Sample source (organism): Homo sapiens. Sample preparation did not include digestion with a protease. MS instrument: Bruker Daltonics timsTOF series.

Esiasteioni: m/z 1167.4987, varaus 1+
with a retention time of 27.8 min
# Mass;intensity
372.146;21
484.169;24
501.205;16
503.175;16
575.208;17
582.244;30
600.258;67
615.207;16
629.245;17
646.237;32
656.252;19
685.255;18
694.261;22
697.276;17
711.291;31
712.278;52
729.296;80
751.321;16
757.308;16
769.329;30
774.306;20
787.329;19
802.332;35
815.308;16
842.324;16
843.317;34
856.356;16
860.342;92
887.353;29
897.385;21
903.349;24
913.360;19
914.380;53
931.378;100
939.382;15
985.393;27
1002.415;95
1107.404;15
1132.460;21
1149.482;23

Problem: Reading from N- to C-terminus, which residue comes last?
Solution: F (phenylalanine).

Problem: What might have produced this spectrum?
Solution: {"EVQNEEMAAF": "almost certain, 99%"}

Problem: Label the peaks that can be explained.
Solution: internal QNE (372.146) | b5-H2O (582.244) | b5 (600.258) | y6 (697.276) | b6-H2O (711.291) | b6-NH3 (712.278) | b6 (729.296) | b7-H2O (842.324) | b7-NH3 (843.317) | b7 (860.342) | b8-H2O (913.360) | b8 (931.378) | y8 (939.382) | b9-NH3 (985.393) | b9 (1002.415) | p-H2O (1149.482)

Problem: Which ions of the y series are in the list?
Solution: y6 and y8.